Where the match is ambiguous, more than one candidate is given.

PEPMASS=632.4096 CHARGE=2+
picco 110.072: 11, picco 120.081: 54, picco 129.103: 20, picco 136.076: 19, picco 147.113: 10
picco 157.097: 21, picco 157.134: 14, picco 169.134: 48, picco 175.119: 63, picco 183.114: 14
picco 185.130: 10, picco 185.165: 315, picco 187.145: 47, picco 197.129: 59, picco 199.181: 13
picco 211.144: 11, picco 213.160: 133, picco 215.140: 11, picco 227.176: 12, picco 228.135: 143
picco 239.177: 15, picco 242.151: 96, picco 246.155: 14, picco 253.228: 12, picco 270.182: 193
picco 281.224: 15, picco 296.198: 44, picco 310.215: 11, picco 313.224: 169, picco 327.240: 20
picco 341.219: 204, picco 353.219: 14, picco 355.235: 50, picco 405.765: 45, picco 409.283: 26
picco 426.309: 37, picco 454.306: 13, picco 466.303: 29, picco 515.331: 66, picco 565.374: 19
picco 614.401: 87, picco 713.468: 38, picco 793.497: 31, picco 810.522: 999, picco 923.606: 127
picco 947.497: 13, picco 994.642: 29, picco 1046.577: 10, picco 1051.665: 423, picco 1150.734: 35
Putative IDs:
* IVGALPVVGLVAR: almost certain
Molecular formula: C59H106N16O14 | Monoisotopic mass: 1262.8074 Da | Error: -2.2 ppm | Matched intensity: 92% | Bond coverage: 10 of 12 | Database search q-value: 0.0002 | Residues the ladder does not order: G9-V11
Annotation: 175.119: y1 | 246.155: y2 | 515.331: y5 | 614.401: y6 | 713.468: y7 | 810.522: y8 | 405.765: y8²⁺ | 923.606: y9 | 994.642: y10 | 1051.665: y11 | 1150.734: y12 | 213.160: b2 | 270.182: b3 | 341.219: b4 | 454.306: b5 | 793.497: y8-NH3 | 185.165: a2 | 313.224: a4 | 426.309: a5 | 129.103: VG-CO internal | 157.097: VG internal | 157.134: AL-CO internal | 169.134: PV-CO internal | 185.130: AL internal | 197.129: PV internal | 211.144: LP internal | 228.135: VGA internal | 242.151: GAL internal | 296.198: PVV internal | 310.215: LPV internal | 353.219: PVVG internal | 409.283: LPVV internal | 466.303: PVVGL internal | 565.374: PVVGLV internal

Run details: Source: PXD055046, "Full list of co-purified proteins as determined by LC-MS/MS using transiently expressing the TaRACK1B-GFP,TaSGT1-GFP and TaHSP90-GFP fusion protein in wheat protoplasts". Sample origin: Triticum aestivum. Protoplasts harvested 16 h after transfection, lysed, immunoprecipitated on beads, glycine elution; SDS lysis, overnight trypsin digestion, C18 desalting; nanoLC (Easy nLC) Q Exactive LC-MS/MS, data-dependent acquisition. Sample details: material: protoplasts; genotype: transient expression of TaSGT1-GFP; treatment: bait TaSGT1-GFP; time: 16 h after transfection; extract: immunoprecipitation eluate. The proteins underwent trypsin digestion. Fragmentation was done with HCD.